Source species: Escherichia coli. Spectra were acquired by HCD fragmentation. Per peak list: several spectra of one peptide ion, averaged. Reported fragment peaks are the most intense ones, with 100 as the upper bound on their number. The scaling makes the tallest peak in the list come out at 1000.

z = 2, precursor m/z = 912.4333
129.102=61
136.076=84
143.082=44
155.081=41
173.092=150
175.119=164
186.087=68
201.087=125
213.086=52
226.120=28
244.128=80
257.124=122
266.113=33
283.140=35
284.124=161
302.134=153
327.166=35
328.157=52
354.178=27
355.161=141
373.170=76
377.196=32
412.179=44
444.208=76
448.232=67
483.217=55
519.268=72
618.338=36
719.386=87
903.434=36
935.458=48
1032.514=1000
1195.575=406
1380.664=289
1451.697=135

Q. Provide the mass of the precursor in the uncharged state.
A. 1822.852 Da, which is the difference m/z − 1.00728 multiplied by 2.

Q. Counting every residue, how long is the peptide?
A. 18 residues long.

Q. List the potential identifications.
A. AETAAGQYPSETVAAMAR (near certain, 99%)

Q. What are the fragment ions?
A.
136.076 → immonium Y
143.082 → internal-AA
173.092 → a2
175.119 → y1
186.087 → internal-GQ
201.087 → b2
226.120 → internal-TAA-H2O
244.128 → internal-TAA
257.124 → internal-AGQ
284.124 → b3-H2O
302.134 → b3
328.157 → internal-AAGQ
355.161 → b4-H2O
373.170 → b4
377.196 → y3
444.208 → b5
448.232 → y4
483.217 → b6-H2O
519.268 → y5
618.338 → y6
719.386 → y7
903.434 → parent-H2O²⁺
935.458 → y9
1032.514 → y10
1195.575 → y11
1380.664 → y13
1451.697 → y14

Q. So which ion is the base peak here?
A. It is y10 at m/z 1032.514: the last 10 residues (PSETVAAMAR), charge 1+.

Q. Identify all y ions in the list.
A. y1, y3, y4, y5, y6, y7, y9, y10, y11, y13 and y14.

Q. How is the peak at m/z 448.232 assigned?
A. The annotation at m/z 448.232 is y4, which stands for the last 4 residues (AMAR), charge 1+.

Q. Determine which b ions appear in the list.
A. b2, b3, b4 and b5.